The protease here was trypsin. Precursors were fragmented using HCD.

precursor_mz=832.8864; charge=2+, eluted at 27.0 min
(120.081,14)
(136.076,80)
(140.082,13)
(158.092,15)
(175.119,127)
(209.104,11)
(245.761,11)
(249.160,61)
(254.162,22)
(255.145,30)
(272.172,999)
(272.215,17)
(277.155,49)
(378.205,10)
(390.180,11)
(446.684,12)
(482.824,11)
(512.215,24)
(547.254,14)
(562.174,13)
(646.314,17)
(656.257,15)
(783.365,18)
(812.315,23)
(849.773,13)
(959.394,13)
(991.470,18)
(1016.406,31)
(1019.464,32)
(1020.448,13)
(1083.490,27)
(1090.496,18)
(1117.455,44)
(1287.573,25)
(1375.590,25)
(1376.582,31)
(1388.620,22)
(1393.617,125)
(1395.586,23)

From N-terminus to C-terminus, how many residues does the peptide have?
Number of residues: 15.

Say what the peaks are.
120.081 is imm. F, 136.076 is imm. Y, 158.092 is y1-NH3, 175.119 is y1, 209.104 is HA internal, 249.160 is a2, 254.162 is y2-H2O, 255.145 is y2-NH3, 272.172 is y2, 277.155 is b2, 378.205 is b3, 646.314 is y6, 783.365 is y7, 991.470 is a9, 1019.464 is b9, 1083.490 is y10, 1090.496 is b10, 1287.573 is y12, 1375.590 is b13-H2O, 1376.582 is b13-NH3, 1388.620 is y13, 1393.617 is b13

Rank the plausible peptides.
1. YLTGFGNEHATSDPR (99%)

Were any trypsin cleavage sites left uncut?
It has none.